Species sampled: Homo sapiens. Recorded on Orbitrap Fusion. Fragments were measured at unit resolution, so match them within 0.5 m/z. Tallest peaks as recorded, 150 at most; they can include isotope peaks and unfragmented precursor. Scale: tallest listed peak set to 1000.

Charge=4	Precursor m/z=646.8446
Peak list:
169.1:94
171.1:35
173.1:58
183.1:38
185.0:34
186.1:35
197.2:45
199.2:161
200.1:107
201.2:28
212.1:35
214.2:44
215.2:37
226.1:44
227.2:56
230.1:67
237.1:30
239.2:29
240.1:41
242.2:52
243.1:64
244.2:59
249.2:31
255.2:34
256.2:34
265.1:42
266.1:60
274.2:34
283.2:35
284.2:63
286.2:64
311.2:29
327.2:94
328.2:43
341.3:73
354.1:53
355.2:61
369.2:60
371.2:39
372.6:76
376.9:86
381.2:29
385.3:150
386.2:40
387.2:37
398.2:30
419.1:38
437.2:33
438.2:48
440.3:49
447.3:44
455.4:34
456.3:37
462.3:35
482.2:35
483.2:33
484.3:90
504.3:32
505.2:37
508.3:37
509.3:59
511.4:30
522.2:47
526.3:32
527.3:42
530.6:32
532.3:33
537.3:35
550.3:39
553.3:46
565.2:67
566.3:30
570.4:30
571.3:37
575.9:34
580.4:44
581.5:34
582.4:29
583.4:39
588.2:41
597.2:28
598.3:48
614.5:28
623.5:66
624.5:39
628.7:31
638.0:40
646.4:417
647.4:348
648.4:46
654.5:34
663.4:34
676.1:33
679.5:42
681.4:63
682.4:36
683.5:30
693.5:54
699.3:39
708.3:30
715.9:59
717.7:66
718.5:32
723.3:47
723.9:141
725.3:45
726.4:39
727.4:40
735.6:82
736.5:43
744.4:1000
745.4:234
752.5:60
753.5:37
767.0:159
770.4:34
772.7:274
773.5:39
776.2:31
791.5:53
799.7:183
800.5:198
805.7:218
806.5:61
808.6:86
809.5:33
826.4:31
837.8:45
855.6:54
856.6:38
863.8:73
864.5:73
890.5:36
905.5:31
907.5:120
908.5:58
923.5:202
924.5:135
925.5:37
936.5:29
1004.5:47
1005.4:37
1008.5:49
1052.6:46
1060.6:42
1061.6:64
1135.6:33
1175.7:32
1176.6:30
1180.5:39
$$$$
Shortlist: {"LLQTAATAAQQGGQANHPTAAVVTEK(+8.01)": "99%"}
Formula: C103[13C]6H182N32[15N]2O38
Calculated monoisotopic mass: 2583.3496 Da
Bonds covered: 17 of 25
From protein: Signal transducer and activator of transcription 3 (STAT3, P40763)
Residues: 115-140
Precursor neutral mass: 2583.349 Da
What each peak is: 199.2 [a2]; 227.2 [b2]; 284.2 [y2]; 327.2 [a3]; 355.2 [b3]; 385.3 [y3]; 386.2 [y3 isotope]; 456.3 [b4]; 484.3 [y4]; 527.3 [b5]; 583.4 [y5]; 598.3 [b6]; 654.5 [y6]; 699.3 [b7]; 735.6 [y15-H2O++]; 744.4 [y15++]; 770.4 [b8]; 808.6 [y16++]; 826.4 [y8]; 923.5 [y9]; 924.5 [y9 isotope]; 1060.6 [y10]